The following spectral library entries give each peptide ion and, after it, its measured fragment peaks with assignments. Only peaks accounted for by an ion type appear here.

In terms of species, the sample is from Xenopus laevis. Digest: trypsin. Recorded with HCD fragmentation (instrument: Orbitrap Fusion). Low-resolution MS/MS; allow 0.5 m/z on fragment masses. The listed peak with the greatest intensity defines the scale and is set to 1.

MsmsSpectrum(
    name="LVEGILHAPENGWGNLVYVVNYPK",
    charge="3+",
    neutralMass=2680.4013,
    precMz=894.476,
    ions=[
    (882.3, 1.000, "y7"),
    (244.1, 0.846, "y2"),
    (981.4, 0.716, "y8"),
    (185.1, 0.565, "a2"),
    (982.4, 0.544, "y8 iso1"),
    (883.4, 0.540, "y7 iso1"),
    (159.1, 0.505, "imm W"),
    (833.4, 0.425, "b8"),
    (136.0, 0.404, "imm Y"),
    (620.2, 0.356, "y5"),
    (1230.5, 0.304, "b12"),
    (719.3, 0.299, "y6"),
    (213.1, 0.295, "b2"),
    (129.0, 0.277, "y1-H2O"),
    (616.2, 0.261, "b12(2+)"),
    (407.2, 0.242, "y3"),
    (521.2, 0.226, "y4"),
    (1265.5, 0.225, "y11"),
    (794.3, 0.224, "b15(2+)"),
    (1231.5, 0.202, "b12 iso1"),
    (737.4, 0.200, "b14(2+)"),
    (313.1, 0.196, "b6(2+)"),
    (512.1, 0.167, "b5"),
    (1235.5, 0.161, "y22(2+)"),
    (1059.4, 0.153, "b10"),
    (1086.0, 0.143, "y19(2+)"),
    (484.2, 0.123, "a5"),
    (1094.4, 0.121, "y9"),
    (1191.6, 0.110, "y10-NH3"),
    (1416.6, 0.066, "b13"),
    (1587.6, 0.042, "b15"),
    (1588.6, 0.041, "b15 iso1"),
    (1849.0, 0.022, "y16")
]
)
Assignment confidence: 99%